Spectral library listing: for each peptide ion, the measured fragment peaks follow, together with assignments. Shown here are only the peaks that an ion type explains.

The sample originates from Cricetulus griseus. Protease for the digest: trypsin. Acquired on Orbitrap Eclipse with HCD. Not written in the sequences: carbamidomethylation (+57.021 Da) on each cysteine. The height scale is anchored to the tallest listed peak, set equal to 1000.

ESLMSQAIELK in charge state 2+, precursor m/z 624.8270
#1 picco 130.09: 70 y1-NH3
#2 picco 147.11: 168 y1
#3 picco 173.13: 71 int SL-CO
#4 picco 189.09: 132 a2
#5 picco 199.07: 202 b2-H2O
#6 picco 201.12: 48 int SL
#7 picco 216.10: 51 int SQ
#8 picco 217.08: 147 b2
#9 picco 243.13: 46 int IE
#10 picco 260.20: 248 y2
#11 picco 287.14: 58 int SQA
#12 picco 312.16: 407 b3-H2O
#13 picco 330.17: 133 b3
#14 picco 371.23: 135 y3-H2O
#15 picco 389.24: 179 y3
#16 picco 460.25: 42 y8^2+
#17 picco 461.20: 37 b4
#18 picco 502.32: 145 y4
#19 picco 573.36: 240 y5
#20 picco 701.42: 186 y6
#21 picco 729.33: 54 b7-H2O
#22 picco 788.45: 1000 y7
#23 picco 919.49: 659 y8
#24 picco 1032.58: 172 y9
Probability: 99%

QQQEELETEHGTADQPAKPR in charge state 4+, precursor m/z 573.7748
#1 picco 239.11: 77 b2-H2O
#2 picco 240.10: 419 b2-NH3
#3 picco 257.12: 127 b2
#4 picco 258.11: 54 int QE
#5 picco 272.17: 193 y2
#6 picco 284.68: 541 y5^2+
#7 picco 340.20: 411 y6-NH3^2+
#8 picco 348.71: 155 y6^2+
#9 picco 367.17: 40 b3-H2O
#10 picco 368.16: 188 b3-NH3
#11 picco 393.21: 157 y11^3+
#12 picco 400.26: 125 y3
#13 picco 436.22: 53 y12^3+
#14 picco 469.91: 143 y13^3+
#15 picco 471.30: 210 y4
#16 picco 512.92: 215 y14^3+
#17 picco 520.78: 144 y10^2+
#18 picco 550.61: 289 y15^3+
#19 picco 568.35: 775 y5
#20 picco 569.27: 829 prec-H2O^4+
#21 picco 569.52: 1000 prec-NH3^4+
#22 picco 589.31: 280 y11^2+
#23 picco 593.63: 155 y16^3+
#24 picco 625.26: 115 b5-H2O
#25 picco 626.25: 59 b5-NH3
#26 picco 636.64: 84 y17^3+
#27 picco 653.83: 80 y12^2+
#28 picco 679.38: 74 y6-NH3
#29 picco 695.85: 55 y13-NH3^2+
#30 picco 696.42: 77 y6
#31 picco 704.35: 194 y13^2+
#32 picco 732.33: 57 b13-H2O^2+
#33 picco 738.35: 64 b6-H2O
#34 picco 739.32: 44 b6-NH3
#35 picco 768.87: 149 y14^2+
#36 picco 789.84: 369 b14-H2O^2+
#37 picco 825.41: 107 y15^2+
#38 picco 853.86: 64 b15-H2O^2+
#39 picco 867.39: 73 b7-H2O
#40 picco 882.47: 42 y8
#41 picco 889.93: 97 y16^2+
#42 picco 1097.47: 68 b9-H2O
Probability: 99%

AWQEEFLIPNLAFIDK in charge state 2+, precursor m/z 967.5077
#1 picco 159.09: 140 imm(W)
#2 picco 212.10: 66 int PN
#3 picco 228.13: 42 int NL
#4 picco 230.13: 94 a2
#5 picco 258.13: 151 b2
#6 picco 262.14: 57 y2
#7 picco 315.14: 45 int WQ
#8 picco 325.19: 64 int IPN
#9 picco 375.23: 45 y3
#10 picco 386.18: 77 b3
#11 picco 387.15: 99 int QEE
#12 picco 396.22: 91 int PNLA
#13 picco 515.22: 85 b4
#14 picco 522.29: 130 y4
#15 picco 543.30: 108 int PNLAF
#16 picco 593.33: 81 y5
#17 picco 644.27: 63 b5
#18 picco 656.37: 87 int PNLAFI
#19 picco 774.30: 42 b6-NH3
#20 picco 791.33: 94 b6
#21 picco 830.44: 54 y14-NH3^2+
#22 picco 899.49: 39 y8-H2O
#23 picco 900.48: 66 y8-NH3
#24 picco 904.43: 120 b7
#25 picco 917.51: 1000 y8
#26 picco 1030.59: 333 y9
#27 picco 1143.68: 170 y10
#28 picco 1290.75: 123 y11
#29 picco 1419.79: 94 y12
#30 picco 1676.86: 39 y14
Probability: 99%

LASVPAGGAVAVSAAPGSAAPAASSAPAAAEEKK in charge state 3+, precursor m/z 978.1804
#1 picco 224.10: 79 int PGS-H2O
#2 picco 226.12: 27 int PAG
#3 picco 240.13: 138 int AAP
#4 picco 242.11: 50 int PGS
#5 picco 254.15: 544 b3-H2O
#6 picco 272.16: 387 b3
#7 picco 275.21: 38 y2
#8 picco 283.14: 27 int PAGG
#9 picco 313.15: 61 int APGS
#10 picco 343.23: 149 a4
#11 picco 353.22: 349 b4-H2O
#12 picco 354.18: 103 int PAGGA
#13 picco 371.23: 77 b4
#14 picco 384.19: 161 int PGSAA
#15 picco 453.25: 170 int PAGGAV
#16 picco 604.33: 71 y5
#17 picco 664.34: 338 y14^2+
#18 picco 675.37: 32 y6
#19 picco 699.87: 97 y15^2+
#20 picco 843.45: 316 y8
#21 picco 855.94: 319 y19^2+
#22 picco 876.49: 27 b11-H2O
#23 picco 891.45: 99 y20^2+
#24 picco 894.50: 43 b11
#25 picco 914.50: 74 y9
#26 picco 926.98: 52 y21^2+
#27 picco 970.49: 91 y22^2+
#28 picco 1001.52: 107 y10
#29 picco 1020.03: 72 y23^2+
#30 picco 1055.55: 79 y24^2+
#31 picco 1062.60: 32 b13-H2O
#32 picco 1088.55: 186 y11
#33 picco 1105.08: 64 y25^2+
#34 picco 1133.63: 34 b14-H2O
#35 picco 1159.60: 112 y12
#36 picco 1197.62: 78 y28^2+
#37 picco 1204.66: 106 b15-H2O
#38 picco 1222.69: 52 b15
#39 picco 1230.63: 62 y13
#40 picco 1233.13: 47 y29^2+
#41 picco 1272.68: 30 y30-H2O^2+
#42 picco 1273.16: 49 y30-NH3^2+
#43 picco 1281.67: 1000 y30^2+
#44 picco 1309.66: 27 y14-H2O
#45 picco 1327.68: 763 y14
#46 picco 1398.71: 88 y15
#47 picco 1469.77: 50 y16
#48 picco 1556.80: 36 y17
#49 picco 1613.80: 29 y18
#50 picco 1710.87: 449 y19
#51 picco 1781.93: 73 y20
#52 picco 1852.91: 30 y21
#53 picco 1939.98: 96 y22
#54 picco 2110.07: 27 y24
Probability: 99%